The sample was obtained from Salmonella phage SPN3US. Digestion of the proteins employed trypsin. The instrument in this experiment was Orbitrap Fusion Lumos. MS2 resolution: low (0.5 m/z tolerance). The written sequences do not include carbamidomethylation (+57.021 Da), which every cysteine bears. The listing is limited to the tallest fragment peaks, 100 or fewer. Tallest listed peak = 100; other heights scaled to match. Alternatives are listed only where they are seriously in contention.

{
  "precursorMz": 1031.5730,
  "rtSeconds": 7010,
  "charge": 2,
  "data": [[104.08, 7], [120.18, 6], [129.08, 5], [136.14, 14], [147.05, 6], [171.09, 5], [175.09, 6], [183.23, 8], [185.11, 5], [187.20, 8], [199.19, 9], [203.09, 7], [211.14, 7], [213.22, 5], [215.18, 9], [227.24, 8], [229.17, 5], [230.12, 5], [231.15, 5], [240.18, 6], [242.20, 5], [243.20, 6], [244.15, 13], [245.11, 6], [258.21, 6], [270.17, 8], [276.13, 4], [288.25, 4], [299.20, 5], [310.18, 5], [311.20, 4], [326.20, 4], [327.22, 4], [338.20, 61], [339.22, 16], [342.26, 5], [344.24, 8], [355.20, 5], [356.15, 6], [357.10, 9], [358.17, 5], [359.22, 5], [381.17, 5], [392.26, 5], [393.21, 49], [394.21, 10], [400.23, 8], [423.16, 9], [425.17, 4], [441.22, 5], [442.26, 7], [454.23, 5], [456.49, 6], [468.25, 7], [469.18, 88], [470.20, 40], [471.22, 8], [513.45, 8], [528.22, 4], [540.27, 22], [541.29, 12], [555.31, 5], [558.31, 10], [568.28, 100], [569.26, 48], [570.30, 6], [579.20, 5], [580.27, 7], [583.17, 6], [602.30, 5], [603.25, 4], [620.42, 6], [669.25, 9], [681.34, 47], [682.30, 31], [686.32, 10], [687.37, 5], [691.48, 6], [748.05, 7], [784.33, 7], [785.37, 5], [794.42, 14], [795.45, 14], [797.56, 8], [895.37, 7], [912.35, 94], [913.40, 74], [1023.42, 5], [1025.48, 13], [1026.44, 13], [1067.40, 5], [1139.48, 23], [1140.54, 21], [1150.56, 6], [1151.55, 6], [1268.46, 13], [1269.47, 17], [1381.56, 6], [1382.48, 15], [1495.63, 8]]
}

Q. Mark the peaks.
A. 147.05 (y1 +K), 244.15 (y2 +P), 400.23 (y3 +R), 471.22 (y4 +A), 558.31 (y5 +S), 686.32 (y6 +Q), 912.35 (y8 +PE), 1025.48 (y9 +I), 1139.48 (y10 +N), 1268.46 (y11 +E), 338.20 (b3 +(pyro)-QLL), 469.18 (b4 +M), 568.28 (b5 +V), 681.34 (b6 +L), 794.42 (b7 +L), 1150.56 (b10 +ENI), 129.08 (y1-H2O), 454.23 (y4-NH3), 669.25 (y6-NH3), 310.18 (a3), 441.22 (a4), 540.27 (a5 or y5-H2O), 104.08 (imm. M), 569.26 (b5 isotope), 687.37 (y6 isotope), 1140.54 (y10 isotope)

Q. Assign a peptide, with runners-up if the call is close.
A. (pyro)-QLLMVLLENIPEQSARPK 0.99

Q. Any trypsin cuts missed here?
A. Missed cleavages: none.

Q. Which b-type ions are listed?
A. b3, b4, b5, b6, b7 and b10.